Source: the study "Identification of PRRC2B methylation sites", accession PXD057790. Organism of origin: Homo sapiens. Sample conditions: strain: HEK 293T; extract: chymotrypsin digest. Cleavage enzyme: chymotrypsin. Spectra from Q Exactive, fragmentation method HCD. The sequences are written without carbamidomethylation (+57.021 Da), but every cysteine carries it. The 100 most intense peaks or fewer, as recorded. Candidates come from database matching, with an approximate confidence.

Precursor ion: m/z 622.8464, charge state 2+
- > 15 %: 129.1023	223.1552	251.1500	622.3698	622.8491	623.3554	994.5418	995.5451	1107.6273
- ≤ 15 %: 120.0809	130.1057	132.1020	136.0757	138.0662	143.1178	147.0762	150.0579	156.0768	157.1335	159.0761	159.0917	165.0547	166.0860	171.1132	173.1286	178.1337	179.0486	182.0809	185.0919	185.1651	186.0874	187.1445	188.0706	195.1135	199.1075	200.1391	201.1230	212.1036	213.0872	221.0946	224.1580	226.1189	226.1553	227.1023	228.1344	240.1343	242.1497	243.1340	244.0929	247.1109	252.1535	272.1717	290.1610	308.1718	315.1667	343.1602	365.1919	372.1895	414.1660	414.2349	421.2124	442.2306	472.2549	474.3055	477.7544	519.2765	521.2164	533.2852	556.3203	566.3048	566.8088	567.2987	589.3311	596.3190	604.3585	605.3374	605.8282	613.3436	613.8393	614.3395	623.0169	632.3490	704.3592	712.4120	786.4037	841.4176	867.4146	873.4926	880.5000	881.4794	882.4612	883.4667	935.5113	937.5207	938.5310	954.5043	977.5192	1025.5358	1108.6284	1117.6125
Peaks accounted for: 132.1020 = y1, 556.3203 = y5, 613.3436 = y6, 712.4120 = y7, 880.5000 = y9, 937.5207 = y10, 994.5418 = y11, 1107.6273 = y12, 251.1500 = b2, 308.1718 = b3, 365.1919 = b4, 533.2852 = b6, 632.3490 = b7, 228.1344 = y2-H2O, 596.3190 = y6-NH3, 977.5192 = y11-NH3, 290.1610 = b3-H2O, 223.1552 = a2, 604.3585 = a7, 614.3395 = precursor-NH3²⁺, 622.8491 = precursor²⁺, 143.1178 = LG-CO internal, 171.1132 = LG internal, 212.1036 = GGP internal, 226.1189 = GPA internal, 224.1580 = a2+i, 252.1535 = b2+i, 623.3554 = precursor²⁺+i, 938.5310 = y10+i, 995.5451 = y11+i, 1108.6284 = y12+i
Peptide call: HLGGPAVGPRGNL
Confidence: 99%
Modifications: none
Formula: C54H89N19O15
Precursor mass error: -0.2 ppm
Intensity explained: 63%
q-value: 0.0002
From protein: Matrin-3 (MATR3, P43243)
Stretches of unproven order: P5-A6, P9-N12